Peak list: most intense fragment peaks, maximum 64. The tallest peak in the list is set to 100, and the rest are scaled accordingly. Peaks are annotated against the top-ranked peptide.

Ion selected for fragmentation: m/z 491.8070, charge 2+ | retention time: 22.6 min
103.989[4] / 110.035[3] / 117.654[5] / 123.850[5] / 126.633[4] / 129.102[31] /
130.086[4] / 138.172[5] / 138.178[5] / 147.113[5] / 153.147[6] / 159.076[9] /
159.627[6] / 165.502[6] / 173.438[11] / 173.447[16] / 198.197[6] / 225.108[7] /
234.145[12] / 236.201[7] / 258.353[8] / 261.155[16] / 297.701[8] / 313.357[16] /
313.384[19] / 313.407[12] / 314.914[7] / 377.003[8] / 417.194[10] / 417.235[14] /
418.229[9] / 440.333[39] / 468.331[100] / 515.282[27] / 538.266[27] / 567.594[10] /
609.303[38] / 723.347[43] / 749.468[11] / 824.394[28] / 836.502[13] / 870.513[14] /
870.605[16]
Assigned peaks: 129.102 is y1-18, 130.086 is y1-17, 147.113 is y1, 234.145 is y2, 418.229 is y4, 440.333 is a4, 468.331 is b4, 515.282 is y5, 749.468 is b7, 836.502 is b8
Top hit: RVVIPPSSK [99%]
Modified residues: none; Elemental formula: C44H79N13O12; Calculated mass: 981.5971 Da; Precursor mass error: +2.4 ppm; Protein match: Myocyte-specific enhancer factor 2A (MEF2A, Q02078); Location: 274-282; Observed mass: 981.599 Da

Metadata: This sample is of Homo sapiens origin. The analysis was done without digesting the sample with a protease. Acquisition instrument: Orbitrap Fusion.